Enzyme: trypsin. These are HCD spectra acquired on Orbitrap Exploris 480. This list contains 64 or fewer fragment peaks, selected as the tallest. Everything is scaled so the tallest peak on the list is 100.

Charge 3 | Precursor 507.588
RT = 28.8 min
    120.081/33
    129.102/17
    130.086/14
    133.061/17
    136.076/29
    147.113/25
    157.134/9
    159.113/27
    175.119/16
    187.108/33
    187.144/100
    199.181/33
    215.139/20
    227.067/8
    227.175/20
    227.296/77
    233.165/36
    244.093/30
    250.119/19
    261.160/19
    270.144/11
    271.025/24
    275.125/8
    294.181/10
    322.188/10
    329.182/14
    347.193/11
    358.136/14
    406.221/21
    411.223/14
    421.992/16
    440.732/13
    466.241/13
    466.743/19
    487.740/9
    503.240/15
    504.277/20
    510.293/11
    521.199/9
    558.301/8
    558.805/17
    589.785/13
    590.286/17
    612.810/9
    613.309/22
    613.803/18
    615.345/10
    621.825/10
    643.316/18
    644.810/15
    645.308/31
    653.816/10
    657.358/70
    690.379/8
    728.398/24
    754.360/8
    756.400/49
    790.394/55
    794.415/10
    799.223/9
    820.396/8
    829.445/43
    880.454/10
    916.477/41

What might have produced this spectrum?
TLQFGHM(+15.99)SVTVER
How sure: 0.99

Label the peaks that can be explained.
175.119,y1
504.277,y4
690.379,y6
487.740,y8(2+)
589.785,y10(2+)
653.816,y11(2+)
215.139,b2
644.810,y11-H2O(2+)
645.308,y11-NH3(2+)
187.144,a2
120.081,imm(F)
590.286,y10(2+) iso1
Looks chimeric with: VSTAFVYTK, 2+, precursor 508.28. Ions: y1 147.113, b2 187.108, y3 411.223, y4 510.293, y5 657.358, y6 728.398, y7 829.445, y8 916.477